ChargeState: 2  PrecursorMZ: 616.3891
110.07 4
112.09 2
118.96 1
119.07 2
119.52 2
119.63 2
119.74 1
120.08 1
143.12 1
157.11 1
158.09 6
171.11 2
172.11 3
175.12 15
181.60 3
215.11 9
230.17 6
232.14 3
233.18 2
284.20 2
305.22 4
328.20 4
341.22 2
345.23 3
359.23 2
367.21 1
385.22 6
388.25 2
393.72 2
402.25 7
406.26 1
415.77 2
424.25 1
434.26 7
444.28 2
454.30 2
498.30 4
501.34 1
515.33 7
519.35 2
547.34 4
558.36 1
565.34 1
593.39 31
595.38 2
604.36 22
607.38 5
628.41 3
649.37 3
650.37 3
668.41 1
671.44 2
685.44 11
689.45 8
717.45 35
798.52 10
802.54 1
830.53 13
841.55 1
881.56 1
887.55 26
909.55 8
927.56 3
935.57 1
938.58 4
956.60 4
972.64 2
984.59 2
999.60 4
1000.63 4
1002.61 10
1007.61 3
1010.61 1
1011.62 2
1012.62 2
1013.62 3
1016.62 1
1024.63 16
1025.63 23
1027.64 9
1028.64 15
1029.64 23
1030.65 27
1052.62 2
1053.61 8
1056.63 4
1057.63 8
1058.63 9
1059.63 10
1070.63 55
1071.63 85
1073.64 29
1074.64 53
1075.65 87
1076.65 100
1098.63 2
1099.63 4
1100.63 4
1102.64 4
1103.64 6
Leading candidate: (tmtpro)-T(fo)LGILGLGR
Estimated probability: 0.60
Also possible: (tmtpro)-T(fo)LGIIGLGR (0.25)
I/L variants: identical fragment masses.
Interpreted peaks, taking the likeliest candidate:
b4 717.45
b6 887.55
b3 604.36
y1 175.12
b5 830.53
y7 685.44
y8 798.52
y2-NH3 215.11
a4 689.45
y4 402.25
b1 434.26
y5 515.33
y4-NH3 385.22
y1-NH3 158.09
p-H2O²⁺ 607.38
b7 1000.63
y5-NH3 498.30
whole tag 305.22
b2 547.34
y3-NH3 328.20
y2 232.14
y6 628.41
y3 345.23
internal LGI 284.20
imm. R-NH3 112.09
a7 972.64
internal GILG 341.22
a2 519.35
a5 802.54
y7-NH3 668.41
y1-H2O 157.11
a1 406.26

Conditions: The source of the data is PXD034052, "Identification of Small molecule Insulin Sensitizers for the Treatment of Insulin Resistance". Source organism: Mus musculus. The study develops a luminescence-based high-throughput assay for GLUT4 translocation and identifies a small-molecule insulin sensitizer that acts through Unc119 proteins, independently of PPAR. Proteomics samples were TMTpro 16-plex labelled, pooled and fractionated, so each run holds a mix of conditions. Enzymatic digestion was performed using trypsin. Note that the data were acquired on Orbitrap Eclipse with HCD fragmentation.